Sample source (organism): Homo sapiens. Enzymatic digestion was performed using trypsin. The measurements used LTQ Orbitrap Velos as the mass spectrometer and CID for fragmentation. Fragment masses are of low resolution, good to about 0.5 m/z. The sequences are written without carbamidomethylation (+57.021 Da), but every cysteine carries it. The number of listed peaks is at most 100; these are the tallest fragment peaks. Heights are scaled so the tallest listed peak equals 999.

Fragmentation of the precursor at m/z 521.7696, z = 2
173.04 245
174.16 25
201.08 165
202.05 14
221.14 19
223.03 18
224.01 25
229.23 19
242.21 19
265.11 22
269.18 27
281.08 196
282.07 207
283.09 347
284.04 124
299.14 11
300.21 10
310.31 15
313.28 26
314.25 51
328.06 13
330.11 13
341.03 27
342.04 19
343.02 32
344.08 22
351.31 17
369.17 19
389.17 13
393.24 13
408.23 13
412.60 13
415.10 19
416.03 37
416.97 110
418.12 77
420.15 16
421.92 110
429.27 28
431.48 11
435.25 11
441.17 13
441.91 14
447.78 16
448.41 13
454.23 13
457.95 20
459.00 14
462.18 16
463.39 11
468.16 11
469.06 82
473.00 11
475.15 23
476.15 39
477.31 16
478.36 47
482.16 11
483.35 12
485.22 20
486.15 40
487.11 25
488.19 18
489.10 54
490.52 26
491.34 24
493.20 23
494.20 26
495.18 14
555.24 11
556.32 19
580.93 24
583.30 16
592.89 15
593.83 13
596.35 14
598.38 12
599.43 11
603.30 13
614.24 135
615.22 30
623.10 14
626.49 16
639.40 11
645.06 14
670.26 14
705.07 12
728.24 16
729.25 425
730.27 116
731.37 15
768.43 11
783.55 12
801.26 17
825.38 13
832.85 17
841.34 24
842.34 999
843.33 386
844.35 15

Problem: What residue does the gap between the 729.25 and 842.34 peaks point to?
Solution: Taking the difference yields 113.09, in agreement with leucine or isoleucine (L/I), residue mass 113.08.

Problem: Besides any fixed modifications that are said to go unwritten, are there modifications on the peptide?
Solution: Yes. The peptide carries the following: a heavy SILAC label on K9.

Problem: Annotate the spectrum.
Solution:
- y3, 313.28
- y5, 614.24
- y6, 729.25
- y7, 842.34
- y7++, 421.92
- y8++, 478.36
- b2, 201.08
- b3, 314.25
- b4, 429.27
- y2-H2O, 224.01
- a2, 173.04
- y5 isotope, 615.22
- y7 isotope, 843.33

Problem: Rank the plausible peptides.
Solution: SLLDDWASK(+8)
Probability: 0.99

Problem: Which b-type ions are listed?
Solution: b2, b3 and b4.

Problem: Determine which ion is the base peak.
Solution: Peak at m/z 842.34, assigned y7: the last 7 residues (LDDWASK), charge 1+.

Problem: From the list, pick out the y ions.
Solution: y3, y5, y6, y7 and y8.